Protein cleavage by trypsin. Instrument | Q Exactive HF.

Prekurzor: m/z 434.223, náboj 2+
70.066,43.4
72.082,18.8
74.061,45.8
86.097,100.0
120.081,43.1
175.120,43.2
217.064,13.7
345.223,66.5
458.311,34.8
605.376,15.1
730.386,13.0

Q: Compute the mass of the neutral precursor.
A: (m/z − 1.00728) × 2 = 866.431 Da.

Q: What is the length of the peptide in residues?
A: Peptide length = 7 residues.

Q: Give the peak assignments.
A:
  175.12 y1 +R
  345.22 y3 +GL
  458.31 y4 +L
  605.38 y5 +F
  86.10 Imm-L/I
  120.08 Imm-F

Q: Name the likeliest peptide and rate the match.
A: M[+15.9949]DFLGLR
Probability correct: 99%

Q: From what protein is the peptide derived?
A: DNA polymerase III subunit alpha (DC432_02430, A0A2T7WYB5, Microbacterium testaceum), residues 577 to 583; number of other genes with the same peptide: 5.

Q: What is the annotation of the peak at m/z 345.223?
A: Assignment for m/z 345.223: y3, i.e. the last 3 residues (GLR), charge 1+.